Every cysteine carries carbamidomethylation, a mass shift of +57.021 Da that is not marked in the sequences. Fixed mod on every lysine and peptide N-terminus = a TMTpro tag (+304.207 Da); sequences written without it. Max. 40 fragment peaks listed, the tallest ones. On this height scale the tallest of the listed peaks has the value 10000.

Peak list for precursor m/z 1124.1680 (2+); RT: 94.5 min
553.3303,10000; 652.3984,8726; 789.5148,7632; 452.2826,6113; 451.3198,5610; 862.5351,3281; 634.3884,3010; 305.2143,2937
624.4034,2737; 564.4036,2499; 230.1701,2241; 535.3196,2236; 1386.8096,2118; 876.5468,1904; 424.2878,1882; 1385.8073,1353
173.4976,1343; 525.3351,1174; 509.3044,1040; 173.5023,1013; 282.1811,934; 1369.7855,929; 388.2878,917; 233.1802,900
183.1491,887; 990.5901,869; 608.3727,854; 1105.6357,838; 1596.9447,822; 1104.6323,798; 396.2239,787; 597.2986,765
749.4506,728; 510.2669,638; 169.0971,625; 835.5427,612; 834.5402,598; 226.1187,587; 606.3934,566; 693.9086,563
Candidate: FTVPIPALNNSPQLK - high
Mods: only the fixed ones; Molecular formula: C92[13C]14H173N21[15N]4O27; Matched intensity: 86%; Protein's organism: Rattus norvegicus
What each peak is: 169.0971: internal-PA, 226.1187: internal-PQ, 282.1811: internal-IPA, 305.2143: tag ion, 396.2239: internal-PALN, 424.2878: a1+, 451.3198: y1+, 452.2826: b1+, 510.2669: internal-PALNN, 525.3351: a2+, 535.3196: b2-H2O+, 553.3303: b2+, 564.4036: y2+, 597.2986: internal-PALNNS, 624.4034: a3+, 634.3884: b3-H2O+, 652.3984: b3+, 749.4506: b4+, 789.5148: y4+, 834.5402: a5+, 835.5427: a5+ isotope, 862.5351: b5+, 876.5468: y5+, 990.5901: y6+, 1104.6323: y7+, 1105.6357: y7+ isotope, 1385.8073: y10+, 1386.8096: y10+ isotope

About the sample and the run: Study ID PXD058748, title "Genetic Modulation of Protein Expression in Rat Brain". The sample analysed here came from Rattus norvegicus. Conditions of this sample: material: whole brain. The protease used was trypsin. Spectra were acquired by HCD fragmentation; the instrument was Orbitrap Fusion.